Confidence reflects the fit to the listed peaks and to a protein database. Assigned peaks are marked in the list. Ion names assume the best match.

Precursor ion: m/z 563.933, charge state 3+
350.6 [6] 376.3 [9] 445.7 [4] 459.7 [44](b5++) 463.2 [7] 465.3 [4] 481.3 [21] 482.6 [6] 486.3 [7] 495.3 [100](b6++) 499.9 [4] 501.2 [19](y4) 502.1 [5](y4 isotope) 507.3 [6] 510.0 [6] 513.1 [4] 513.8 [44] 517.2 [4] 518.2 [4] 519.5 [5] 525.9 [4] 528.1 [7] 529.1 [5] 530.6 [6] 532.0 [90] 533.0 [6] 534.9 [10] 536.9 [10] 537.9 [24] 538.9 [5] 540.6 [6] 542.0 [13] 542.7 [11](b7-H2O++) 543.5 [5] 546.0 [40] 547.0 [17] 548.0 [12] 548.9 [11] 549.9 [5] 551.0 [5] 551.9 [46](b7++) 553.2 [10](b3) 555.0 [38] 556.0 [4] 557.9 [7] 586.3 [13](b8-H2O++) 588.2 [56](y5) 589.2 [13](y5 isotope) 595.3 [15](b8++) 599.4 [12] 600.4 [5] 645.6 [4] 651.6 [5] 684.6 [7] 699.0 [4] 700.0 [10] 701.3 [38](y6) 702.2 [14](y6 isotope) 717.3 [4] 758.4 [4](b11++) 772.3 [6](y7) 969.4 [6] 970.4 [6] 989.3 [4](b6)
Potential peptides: {"(tmt)-HGEM(ox)W(diox)AISPNDR": "75%"}
Neutral mass: 1688.777 Da

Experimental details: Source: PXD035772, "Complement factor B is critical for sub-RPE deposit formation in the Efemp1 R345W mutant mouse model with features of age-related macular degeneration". Sample organism: Mus musculus. Digestion was done with trypsin. Instrument: Orbitrap Fusion Lumos; fragmentation: CID. Fragment tolerance: 0.5 m/z.